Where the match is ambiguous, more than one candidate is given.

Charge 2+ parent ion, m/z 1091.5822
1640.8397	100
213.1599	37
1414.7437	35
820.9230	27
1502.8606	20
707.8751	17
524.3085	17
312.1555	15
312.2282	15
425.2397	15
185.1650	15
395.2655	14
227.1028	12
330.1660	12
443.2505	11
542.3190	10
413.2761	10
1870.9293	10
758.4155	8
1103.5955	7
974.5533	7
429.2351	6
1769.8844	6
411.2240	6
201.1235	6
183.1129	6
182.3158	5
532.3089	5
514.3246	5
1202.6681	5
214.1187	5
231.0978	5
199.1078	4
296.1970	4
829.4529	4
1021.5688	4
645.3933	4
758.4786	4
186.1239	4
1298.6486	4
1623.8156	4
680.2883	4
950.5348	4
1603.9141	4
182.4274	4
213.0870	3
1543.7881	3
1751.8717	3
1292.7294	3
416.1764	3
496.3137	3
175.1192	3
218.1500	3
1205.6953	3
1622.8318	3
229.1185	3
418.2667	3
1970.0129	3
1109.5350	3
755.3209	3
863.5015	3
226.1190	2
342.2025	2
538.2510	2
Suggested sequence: VIVTEPEPDVQ(deam)SELLNSLAK (prob. 0.99)
Modifications: deamidation on Q11
Molecular formula: C96H160N22O35
Theoretical neutral mass: 2181.1416 Da
Precursor error: +3.8 ppm
Intensity explained: 77%
Bond coverage: 14 of 19
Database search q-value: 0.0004
Organism: Drosophila melanogaster
Precursor neutral mass: 2181.150 Da
Order not fixed by the main ion series: V1-I2, P8-D9, S12-E13, S17-L18, A19-K20
Fragment assignments:
- 218.1500: y2
- 418.2667: y4
- 532.3089: y5
- 645.3933: y6
- 758.4786: y7
- 974.5533: y9
- 1103.5955: y10
- 1202.6681: y11
- 1414.7437: y13
- 707.8751: y13(2+)
- 1543.7881: y14
- 1640.8397: y15
- 820.9230: y15(2+)
- 1769.8844: y16
- 1870.9293: y17
- 1970.0129: y18
- 213.1599: b2
- 312.2282: b3
- 413.2761: b4
- 542.3190: b5
- 201.1235: y2-NH3
- 1622.8318: y15-H2O
- 1623.8156: y15-NH3
- 1751.8717: y16-H2O
- 395.2655: b4-H2O
- 524.3085: b5-H2O
- 185.1650: a2
- 514.3246: a5
- 199.1078: int(EP-CO)
- 213.0870: int(PD)
- 227.1028: int(EP)
- 229.1185: int(VQ(deam))
- 231.0978: int(TE)
- 312.1555: int(PDV)
- 330.1660: int(VTE)
- 443.2505: int(IVTE)
- 538.2510: int(PEPDV)

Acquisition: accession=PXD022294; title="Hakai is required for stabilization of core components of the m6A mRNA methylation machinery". The sample was prepared from Drosophila melanogaster. The sample: strain: S2R+; material: cells; genotype: control knockdown (lacZ dsRNA). The proteins had been digested by trypsin. Mass spectrometer: Q Exactive Plus. Fragmentation method: HCD.